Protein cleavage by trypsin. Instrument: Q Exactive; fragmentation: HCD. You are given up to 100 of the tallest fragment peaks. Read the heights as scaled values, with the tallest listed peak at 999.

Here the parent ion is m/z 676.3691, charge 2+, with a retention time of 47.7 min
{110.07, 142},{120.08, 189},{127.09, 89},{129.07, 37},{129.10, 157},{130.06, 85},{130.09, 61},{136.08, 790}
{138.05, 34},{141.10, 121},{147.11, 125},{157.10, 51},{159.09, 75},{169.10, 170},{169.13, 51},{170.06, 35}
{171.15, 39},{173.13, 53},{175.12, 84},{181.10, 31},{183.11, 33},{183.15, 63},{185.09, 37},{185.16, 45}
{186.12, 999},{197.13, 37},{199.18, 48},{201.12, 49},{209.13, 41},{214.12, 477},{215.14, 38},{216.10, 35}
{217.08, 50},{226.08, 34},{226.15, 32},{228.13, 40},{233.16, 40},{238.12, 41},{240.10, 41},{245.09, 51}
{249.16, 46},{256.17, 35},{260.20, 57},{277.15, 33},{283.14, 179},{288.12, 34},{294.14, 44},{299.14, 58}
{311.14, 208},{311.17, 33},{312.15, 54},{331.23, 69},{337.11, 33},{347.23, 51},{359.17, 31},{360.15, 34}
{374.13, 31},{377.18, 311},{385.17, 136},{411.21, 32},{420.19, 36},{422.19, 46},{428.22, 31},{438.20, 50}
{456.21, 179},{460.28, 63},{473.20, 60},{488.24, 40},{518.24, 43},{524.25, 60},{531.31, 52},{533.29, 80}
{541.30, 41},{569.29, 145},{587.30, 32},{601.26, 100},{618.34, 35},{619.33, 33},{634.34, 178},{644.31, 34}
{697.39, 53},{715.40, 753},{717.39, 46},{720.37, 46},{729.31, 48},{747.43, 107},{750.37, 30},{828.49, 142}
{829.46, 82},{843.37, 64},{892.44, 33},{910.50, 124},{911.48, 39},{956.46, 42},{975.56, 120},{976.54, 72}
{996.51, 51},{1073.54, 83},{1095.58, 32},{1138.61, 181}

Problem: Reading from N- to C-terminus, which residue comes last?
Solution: Lysine (K)

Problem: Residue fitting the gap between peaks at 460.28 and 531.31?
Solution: Observed 71.03, residue mass 71.04, matched to alanine (A).

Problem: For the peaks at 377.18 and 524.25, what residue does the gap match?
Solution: The spacing comes out at 147.07. That corresponds to phenylalanine (F), residue mass 147.07.

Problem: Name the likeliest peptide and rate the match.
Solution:
  NVYFIPSAEALK [99%]

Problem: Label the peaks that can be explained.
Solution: 186.12 -> a2, 136.08 -> immonium Y, 715.40 -> y7, 214.12 -> b2, 377.18 -> b3, 311.14 -> internal YF, 120.08 -> immonium F, 1138.61 -> y10, 283.14 -> internal YF-CO, 456.21 -> internal PSAEA, 129.10 -> y1-H2O, 569.29 -> internal PSAEAL, 385.17 -> internal PSAE, 147.11 -> y1, 975.56 -> y9, 331.23 -> y3, 460.28 -> y4, 130.09 -> y1-NH3, 524.25 -> b4, 260.20 -> y2, 697.39 -> y7-H2O, 531.31 -> y5, 157.10 -> internal PS-CO, 185.09 -> internal PS, 618.34 -> y6, 288.12 -> internal SAE, 360.15 -> b3-NH3, 619.33 -> b5-H2O, 359.17 -> b3-H2O

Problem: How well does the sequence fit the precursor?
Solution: The calculated m/z comes out at 676.3665, for an error of +3.9 ppm.